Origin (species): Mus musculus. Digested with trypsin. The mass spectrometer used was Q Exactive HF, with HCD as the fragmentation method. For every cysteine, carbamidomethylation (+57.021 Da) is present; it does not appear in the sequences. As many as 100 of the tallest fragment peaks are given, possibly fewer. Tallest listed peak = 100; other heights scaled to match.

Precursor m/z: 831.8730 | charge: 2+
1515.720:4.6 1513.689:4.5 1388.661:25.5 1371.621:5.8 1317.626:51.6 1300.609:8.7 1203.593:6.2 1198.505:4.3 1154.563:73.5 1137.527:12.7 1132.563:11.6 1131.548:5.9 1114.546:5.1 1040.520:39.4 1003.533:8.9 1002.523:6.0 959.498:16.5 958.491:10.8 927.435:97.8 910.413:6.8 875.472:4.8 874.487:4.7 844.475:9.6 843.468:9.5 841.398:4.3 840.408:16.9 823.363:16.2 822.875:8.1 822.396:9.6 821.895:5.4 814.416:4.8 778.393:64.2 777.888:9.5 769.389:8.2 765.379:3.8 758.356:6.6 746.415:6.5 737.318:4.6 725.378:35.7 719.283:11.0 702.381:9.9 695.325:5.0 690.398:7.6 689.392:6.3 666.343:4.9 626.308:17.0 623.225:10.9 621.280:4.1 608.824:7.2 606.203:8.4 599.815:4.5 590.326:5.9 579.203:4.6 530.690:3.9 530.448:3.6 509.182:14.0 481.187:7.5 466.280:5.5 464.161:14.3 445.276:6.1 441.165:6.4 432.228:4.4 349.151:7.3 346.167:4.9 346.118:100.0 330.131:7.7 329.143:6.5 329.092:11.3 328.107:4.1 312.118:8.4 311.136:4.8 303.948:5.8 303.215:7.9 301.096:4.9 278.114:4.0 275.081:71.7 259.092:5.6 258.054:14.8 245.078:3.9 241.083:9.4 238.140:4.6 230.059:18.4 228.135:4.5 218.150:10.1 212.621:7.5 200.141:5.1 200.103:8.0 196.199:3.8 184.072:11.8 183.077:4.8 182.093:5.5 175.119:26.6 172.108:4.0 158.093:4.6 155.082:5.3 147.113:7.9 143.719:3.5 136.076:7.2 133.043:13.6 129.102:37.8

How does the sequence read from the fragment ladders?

Precursor m/z = 831.8730, charge = 2+, neutral mass = 1661.731 Da.

From the C-terminus, the y series, with water plus one proton (19.018) as its origin:
y1 175.119: +156.101 = R
y2 303.215: +128.096 = K
y3 466.280: +163.065 = Y
y4 626.308: +160.028 = C(+57.02)
y5 725.378: +99.070 = V
y6 840.408: +115.030 = D
y7 927.435: +87.027 = S
y8 1040.520: +113.085 = L/I
y9 1154.563: +114.043 = N
y10 1317.626: +163.063 = Y
y11 1388.661: +71.035 = A
Delta (MH+ - last y): 274.08 = a gap that fits C(+57.02) + N (order open)

b-ion ladder, read starting at the N-terminus, from a single proton (1.007):
b2 275.081: +274.074 = a gap that fits C(+57.02) + N (order open)
b3 346.118: +71.037 = A
b4 509.182: +163.064 = Y
b5 623.225: +114.043 = N

Together the steps give [gap 274.074]AYNLSDVCYKR, with each open stretch written as its mass. I and L are not distinguished.

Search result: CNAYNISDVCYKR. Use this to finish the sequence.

274.074: C[Carbamidomethyl]N, 274.074 by calculation
Peptide mass: 1661.729 Da (calculated).

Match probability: 0.99
Assignments: {"346.118": "b3", "927.435": "y7", "1154.563": "y9", "275.081": "b2", "1317.626": "y10", "1040.520": "y8", "725.378": "y5", "175.119": "y1", "1388.661": "y11", "626.308": "y4", "840.408": "y6", "823.363": "parent-NH3++", "258.054": "b2-NH3", "509.182": "b4", "133.043": "a1", "1137.527": "y9-NH3", "329.092": "b3-NH3", "719.283": "b6-NH3", "623.225": "b5", "822.396": "y6-H2O", "1300.609": "y10-NH3", "606.203": "b5-NH3", "822.875": "parent-H2O++", "303.215": "y2", "481.187": "a4", "349.151": "int(NAY)", "136.076": "Imm-Y", "910.413": "y7-NH3", "466.280": "y3", "200.141": "int(NI-CO)", "158.093": "y1-NH3", "228.135": "int(NI)", "328.107": "b3-H2O", "278.114": "int(YN)"}